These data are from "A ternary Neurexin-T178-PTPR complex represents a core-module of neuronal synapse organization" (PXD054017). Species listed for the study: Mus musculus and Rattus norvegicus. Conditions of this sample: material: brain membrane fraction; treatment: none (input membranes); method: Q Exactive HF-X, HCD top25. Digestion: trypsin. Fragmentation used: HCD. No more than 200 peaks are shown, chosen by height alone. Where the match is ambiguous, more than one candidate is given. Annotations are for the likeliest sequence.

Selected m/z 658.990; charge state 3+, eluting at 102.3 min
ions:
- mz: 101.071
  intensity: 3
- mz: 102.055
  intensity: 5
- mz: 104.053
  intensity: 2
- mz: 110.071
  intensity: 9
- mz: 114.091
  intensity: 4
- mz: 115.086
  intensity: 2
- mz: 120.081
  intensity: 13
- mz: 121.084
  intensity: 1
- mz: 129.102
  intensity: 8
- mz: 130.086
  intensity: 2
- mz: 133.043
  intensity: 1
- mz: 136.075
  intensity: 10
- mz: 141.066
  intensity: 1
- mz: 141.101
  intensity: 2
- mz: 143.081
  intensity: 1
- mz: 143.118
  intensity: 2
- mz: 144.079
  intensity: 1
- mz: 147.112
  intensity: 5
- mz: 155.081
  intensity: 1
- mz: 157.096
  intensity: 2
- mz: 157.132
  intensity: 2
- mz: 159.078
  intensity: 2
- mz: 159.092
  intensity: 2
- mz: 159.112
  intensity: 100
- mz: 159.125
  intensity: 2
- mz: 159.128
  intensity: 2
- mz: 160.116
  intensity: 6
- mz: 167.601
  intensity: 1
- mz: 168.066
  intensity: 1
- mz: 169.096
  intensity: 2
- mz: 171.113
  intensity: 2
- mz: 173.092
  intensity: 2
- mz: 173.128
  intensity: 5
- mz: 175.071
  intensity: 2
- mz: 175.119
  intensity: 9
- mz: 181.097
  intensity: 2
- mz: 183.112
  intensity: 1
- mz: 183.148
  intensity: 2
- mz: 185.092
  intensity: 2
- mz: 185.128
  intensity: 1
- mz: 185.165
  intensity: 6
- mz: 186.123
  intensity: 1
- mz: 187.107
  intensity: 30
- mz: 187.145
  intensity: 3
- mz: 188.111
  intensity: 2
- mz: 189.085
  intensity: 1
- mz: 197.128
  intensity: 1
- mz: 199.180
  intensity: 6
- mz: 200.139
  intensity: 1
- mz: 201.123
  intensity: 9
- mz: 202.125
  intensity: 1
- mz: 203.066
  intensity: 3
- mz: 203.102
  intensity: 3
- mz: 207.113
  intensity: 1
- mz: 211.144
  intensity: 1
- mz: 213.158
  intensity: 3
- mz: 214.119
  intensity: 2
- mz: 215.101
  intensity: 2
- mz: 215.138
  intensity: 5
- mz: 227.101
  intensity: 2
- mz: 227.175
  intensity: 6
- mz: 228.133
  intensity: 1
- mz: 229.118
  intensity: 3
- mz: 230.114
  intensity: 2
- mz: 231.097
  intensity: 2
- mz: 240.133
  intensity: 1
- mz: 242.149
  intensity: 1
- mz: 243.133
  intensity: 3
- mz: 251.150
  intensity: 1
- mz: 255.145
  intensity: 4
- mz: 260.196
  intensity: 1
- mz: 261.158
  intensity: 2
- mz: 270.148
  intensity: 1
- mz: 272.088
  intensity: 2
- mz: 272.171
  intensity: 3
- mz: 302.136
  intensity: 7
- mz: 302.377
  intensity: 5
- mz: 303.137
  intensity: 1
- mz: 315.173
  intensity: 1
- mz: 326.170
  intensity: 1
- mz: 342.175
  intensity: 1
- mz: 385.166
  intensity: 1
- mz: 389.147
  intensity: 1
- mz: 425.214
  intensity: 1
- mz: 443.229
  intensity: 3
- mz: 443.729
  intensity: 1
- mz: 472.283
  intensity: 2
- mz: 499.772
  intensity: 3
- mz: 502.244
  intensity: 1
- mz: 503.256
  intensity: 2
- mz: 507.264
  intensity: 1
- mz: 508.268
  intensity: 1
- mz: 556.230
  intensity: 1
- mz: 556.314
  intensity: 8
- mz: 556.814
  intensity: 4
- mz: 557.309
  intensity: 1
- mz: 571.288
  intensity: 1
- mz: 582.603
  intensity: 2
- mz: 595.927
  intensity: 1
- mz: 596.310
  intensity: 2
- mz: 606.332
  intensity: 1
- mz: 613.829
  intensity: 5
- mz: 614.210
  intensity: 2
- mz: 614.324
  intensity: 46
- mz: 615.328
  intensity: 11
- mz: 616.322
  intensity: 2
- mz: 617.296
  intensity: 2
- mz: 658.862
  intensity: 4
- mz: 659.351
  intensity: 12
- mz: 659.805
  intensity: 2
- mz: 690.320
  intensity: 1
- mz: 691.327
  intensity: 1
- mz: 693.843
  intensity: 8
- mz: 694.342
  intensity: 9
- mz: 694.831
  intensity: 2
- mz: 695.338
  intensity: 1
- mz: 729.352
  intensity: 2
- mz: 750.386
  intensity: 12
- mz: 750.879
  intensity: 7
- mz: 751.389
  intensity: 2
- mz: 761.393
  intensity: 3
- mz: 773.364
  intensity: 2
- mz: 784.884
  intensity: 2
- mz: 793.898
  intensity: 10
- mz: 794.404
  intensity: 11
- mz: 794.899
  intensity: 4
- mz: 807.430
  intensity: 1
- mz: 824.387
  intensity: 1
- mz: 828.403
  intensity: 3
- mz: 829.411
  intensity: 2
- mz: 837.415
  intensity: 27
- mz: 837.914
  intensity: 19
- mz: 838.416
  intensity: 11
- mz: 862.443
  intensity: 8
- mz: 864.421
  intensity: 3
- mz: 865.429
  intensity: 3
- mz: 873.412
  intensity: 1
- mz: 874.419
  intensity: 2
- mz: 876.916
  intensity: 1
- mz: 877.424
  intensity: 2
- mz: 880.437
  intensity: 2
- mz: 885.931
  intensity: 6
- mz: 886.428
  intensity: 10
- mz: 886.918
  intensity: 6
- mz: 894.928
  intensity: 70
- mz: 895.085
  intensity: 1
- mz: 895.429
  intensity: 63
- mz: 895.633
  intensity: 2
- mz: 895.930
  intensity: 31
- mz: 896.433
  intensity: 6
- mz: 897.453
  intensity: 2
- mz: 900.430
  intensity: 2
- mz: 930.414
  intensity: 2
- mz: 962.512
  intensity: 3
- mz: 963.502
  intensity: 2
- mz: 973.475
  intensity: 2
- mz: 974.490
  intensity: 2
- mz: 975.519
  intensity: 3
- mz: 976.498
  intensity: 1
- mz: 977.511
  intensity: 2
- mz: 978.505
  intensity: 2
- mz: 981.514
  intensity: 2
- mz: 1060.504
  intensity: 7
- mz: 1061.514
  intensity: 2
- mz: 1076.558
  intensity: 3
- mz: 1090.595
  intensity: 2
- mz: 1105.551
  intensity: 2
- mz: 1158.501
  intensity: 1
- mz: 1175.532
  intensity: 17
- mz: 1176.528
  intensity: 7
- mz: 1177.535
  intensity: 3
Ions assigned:
133.043  Imm-C(cam)
141.066  int SA-H2O
157.096  int PS-CO
159.078  int SA
159.112  a2+
160.116  a2+ isotope
169.096  b2-H2O+
173.128  int SL-CO
175.071  int SS
175.119  y1+
183.112  int SL-H2O
185.092  int PS
187.107  b2+
188.111  b2+ isotope
199.180  int LL-CO
201.123  int SL
202.125  int SL isotope
203.066  int DS
207.113  y4-NH3++
215.101  int VD
227.175  int LL
229.118  int DL
255.145  y2-NH3+
272.171  y2+
302.136  b3+
303.137  b3+ isotope
342.175  y3-NH3+
389.147  int LC[Carbamidomethyl]D
443.229  y8++
443.729  y8++ isotope
499.772  y9++
556.314  y10++
556.814  y10++ isotope
557.309  y10++ 2nd isotope
596.310  y6-H2O+
613.829  y11++
614.324  y6+
615.328  y6+ isotope
616.322  y6+ 2nd isotope
693.843  y12++
694.342  y12++ isotope
729.352  y7+
750.386  y13++
750.879  y13++ isotope
751.389  y13++ 2nd isotope
773.364  b14++
793.898  y14++
794.404  y14++ isotope
794.899  y14++ 2nd isotope
828.403  y15-H2O++
837.415  y15++
837.914  y15++ isotope
838.416  y15++ 2nd isotope
885.931  y16-H2O++
886.428  y16-H2O++ isotope
886.918  y16-H2O++ 2nd isotope
894.928  y16++
895.429  y16++ isotope
895.930  y16++ 2nd isotope
896.433  y16++ 3rd isotope
981.514  y9-NH3+
Match: SVDSSLC[Carbamidomethyl]DLLRDPSASPR
Confidence: very high
Formula: C80H135N25O31S
Protein's organism: Mus musculus
Precursor neutral mass: 1973.948 Da